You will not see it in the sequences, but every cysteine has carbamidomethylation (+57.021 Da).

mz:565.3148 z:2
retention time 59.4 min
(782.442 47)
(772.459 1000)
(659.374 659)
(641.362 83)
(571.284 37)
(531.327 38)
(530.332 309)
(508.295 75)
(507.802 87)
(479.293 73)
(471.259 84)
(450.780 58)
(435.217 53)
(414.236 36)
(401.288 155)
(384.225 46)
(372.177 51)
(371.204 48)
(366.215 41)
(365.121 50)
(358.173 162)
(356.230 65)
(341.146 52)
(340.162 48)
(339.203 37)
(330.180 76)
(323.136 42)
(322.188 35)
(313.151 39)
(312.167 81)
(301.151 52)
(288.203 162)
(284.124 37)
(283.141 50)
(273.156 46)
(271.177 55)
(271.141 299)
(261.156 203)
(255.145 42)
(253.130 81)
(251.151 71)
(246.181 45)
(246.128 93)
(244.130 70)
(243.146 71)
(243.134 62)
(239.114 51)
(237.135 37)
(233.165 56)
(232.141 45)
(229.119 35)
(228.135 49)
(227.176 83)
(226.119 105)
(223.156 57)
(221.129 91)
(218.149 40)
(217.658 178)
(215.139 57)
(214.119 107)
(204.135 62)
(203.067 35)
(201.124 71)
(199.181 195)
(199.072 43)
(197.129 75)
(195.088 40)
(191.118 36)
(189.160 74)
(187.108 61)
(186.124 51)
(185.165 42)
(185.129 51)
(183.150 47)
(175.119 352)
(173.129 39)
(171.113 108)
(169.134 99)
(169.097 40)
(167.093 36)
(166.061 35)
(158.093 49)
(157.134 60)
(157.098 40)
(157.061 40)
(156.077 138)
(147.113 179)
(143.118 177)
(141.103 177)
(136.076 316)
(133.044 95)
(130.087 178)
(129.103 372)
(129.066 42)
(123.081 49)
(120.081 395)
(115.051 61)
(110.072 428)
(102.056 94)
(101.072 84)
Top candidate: DK[+114.0429]LEEILR (uncertain); DK[+114.0429]LEELIR (uncertain)
Neutral mass: 1128.615 Da
Ions assigned under the best match:
y1 +R 175.119
y2 +L 288.203
y3 +I 401.288
y4 +E 530.332
y5 +E 659.374
y6 +L 772.459
y7++ +K[+114.0429] 507.802
b2 +DK[+114.0429] 358.173
b3 +L 471.259
y1-NH3 158.093
y2-NH3 271.177
y5-H2O 641.362
b2-H2O 340.162
b2-NH3 341.146
a2 330.180
internal LEE 372.177
immonium E 102.056

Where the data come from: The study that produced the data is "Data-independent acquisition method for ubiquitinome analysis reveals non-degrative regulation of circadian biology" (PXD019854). Sample origin: Homo sapiens. Sample conditions: strain: U2OS; material: cells; treatment: MG132 (proteasome inhibitor); dose: 10 µM; time: 4 h; medium: DMEM with 10% fetal bovine serum; extract: diGly (K-ε-GG) antibody enrichment; fraction: pool P1. The digestion used trypsin. Instrument = Q Exactive; fragmentation = HCD.